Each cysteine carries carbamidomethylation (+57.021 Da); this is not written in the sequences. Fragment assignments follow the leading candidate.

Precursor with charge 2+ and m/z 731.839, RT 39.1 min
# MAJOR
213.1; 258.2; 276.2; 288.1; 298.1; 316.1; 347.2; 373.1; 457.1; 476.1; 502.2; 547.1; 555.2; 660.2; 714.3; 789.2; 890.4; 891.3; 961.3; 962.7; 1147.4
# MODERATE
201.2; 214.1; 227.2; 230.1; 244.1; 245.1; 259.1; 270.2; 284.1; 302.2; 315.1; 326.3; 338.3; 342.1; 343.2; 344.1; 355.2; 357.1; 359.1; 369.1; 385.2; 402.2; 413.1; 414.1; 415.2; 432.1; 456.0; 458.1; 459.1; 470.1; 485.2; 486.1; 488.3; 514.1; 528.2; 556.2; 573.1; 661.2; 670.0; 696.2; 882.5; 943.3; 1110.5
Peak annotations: {"276.2": "y2 +EK", "347.2": "y3 +A", "476.1": "y4 +E", "547.1": "y5 +A", "660.2": "y6 +I", "789.2": "y7 +E", "890.4": "y8 +T", "961.3": "y9 +A", "1147.4": "y10 +W", "696.2": "y12²⁺ +DE", "316.1": "b3 +ADE", "573.1": "b5 +WA", "943.3": "y9-H2O", "288.1": "a3", "661.2": "y6 isotope", "891.3": "y8 isotope"}
Possible peptides:
* ADEWATEIAEAEK (confidence 0.99)
Mods: none
Chemical formula: C63H95N15O25
Monoisotopic mass: 1461.6624 Da
Bond coverage: 10 of 12
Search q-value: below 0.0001
Source protein: Probable D-serine dehydratase (dsdA, P54555)
Position in protein: 41-53
Organism: Bacillus subtilis
Order taken from the database: D2-E3, E12-K13

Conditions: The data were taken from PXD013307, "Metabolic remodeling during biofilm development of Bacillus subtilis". The sample derives from Bacillus subtilis subsp. subtilis NCIB 3610 = ATCC 6051 = DSM 10. Proteolysis was carried out with trypsin. Ions fragmented via HCD. The fragment scans are low resolution (about ±0.5 m/z).